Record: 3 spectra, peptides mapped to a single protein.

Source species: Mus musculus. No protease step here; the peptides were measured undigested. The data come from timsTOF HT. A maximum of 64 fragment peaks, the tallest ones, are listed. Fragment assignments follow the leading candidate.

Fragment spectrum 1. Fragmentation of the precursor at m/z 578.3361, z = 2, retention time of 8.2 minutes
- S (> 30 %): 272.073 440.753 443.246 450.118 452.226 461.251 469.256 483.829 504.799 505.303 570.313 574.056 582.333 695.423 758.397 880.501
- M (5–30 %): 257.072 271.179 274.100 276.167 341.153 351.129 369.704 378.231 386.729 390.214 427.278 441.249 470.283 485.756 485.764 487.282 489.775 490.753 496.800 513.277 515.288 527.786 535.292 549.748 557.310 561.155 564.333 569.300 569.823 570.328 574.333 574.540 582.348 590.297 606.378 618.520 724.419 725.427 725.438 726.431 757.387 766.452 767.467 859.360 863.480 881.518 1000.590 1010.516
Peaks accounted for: 341.153 y3; 469.256 y4; 582.333 y5; 695.423 y6; 766.452 y7; 880.501 y8; 440.753 y8++; 504.799 y9++; 276.167 b2; 390.214 b3; 461.251 b4; 574.333 b5; 1000.590 b9; 452.226 y4-NH3; 863.480 y8-NH3; 443.246 b4-H2O; 557.310 b5-NH3; 569.823 precursor-NH3++; 505.303 y9++ isotope; 570.328 precursor-NH3++ isotope
Proposed peptide: FKNAIIKNAH, 99%

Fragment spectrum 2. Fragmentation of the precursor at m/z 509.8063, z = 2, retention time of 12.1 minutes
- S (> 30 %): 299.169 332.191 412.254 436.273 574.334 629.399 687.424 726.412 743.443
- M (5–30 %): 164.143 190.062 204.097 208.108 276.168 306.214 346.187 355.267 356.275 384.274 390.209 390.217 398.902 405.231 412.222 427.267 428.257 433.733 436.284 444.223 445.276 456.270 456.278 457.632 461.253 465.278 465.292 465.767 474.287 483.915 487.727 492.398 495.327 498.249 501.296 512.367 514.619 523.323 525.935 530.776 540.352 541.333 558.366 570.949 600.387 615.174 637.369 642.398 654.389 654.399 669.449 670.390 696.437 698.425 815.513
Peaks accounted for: 204.097 y2; 332.191 y3; 445.276 y4; 558.366 y5; 629.399 y6; 743.443 y7; 436.273 y8++; 276.168 b2; 390.217 b3; 461.253 b4; 574.334 b5; 687.424 b6; 815.513 b7; 465.278 b8++; 427.267 y4-H2O; 428.257 y4-NH3; 541.333 y5-NH3; 726.412 y7-NH3; 444.223 b4-NH3; 670.390 b6-NH3; 456.278 b8-H2O++; 501.296 precursor-NH3++; 299.169 int. NAI; 412.254 int. NAII
Proposed peptide: FKNAIIKNA, 99%

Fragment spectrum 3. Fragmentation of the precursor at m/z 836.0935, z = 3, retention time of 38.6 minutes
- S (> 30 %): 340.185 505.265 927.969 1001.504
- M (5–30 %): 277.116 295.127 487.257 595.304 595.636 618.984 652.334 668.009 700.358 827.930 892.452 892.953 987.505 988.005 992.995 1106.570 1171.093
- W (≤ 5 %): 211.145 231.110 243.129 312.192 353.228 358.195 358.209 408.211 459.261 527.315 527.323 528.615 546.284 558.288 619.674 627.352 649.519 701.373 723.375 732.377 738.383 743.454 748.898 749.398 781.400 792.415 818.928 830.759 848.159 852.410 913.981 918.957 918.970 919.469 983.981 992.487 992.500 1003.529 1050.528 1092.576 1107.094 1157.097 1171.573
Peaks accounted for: 295.127 y2; 408.211 y3; 505.265 y4; 652.334 y5; 723.375 y6; 852.410 y7; 353.228 b3; 743.454 b6; 527.315 b9++; 627.352 b11++; 748.898 b13++; 792.415 b14++; 827.930 b15++; 892.452 b16++; 927.969 b17++; 1001.504 b18++; 1106.570 b20++; 1171.093 b21++; 277.116 y2-H2O; 487.257 y4-H2O; 818.928 b15-H2O++; 918.970 b17-H2O++; 992.500 b18-H2O++; 992.995 b18-NH3++; 211.145 int. PL; 340.185 int. PLE; 749.398 b13++ isotope; 892.953 b16++ isotope; 919.469 b17-H2O++ isotope
Proposed peptide: RPVKVYPNVAENESAEAFPLEF, 99%

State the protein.
Pro-opiomelanocortin (Pomc, P01193).

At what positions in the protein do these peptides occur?
RPVKVYPNVAENESAEAFPLEF (141-162), FKNAIIKNA (222-230), FKNAIIKNAH (222-231).

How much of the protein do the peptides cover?
14% of the sequence (32 out of 235 residues).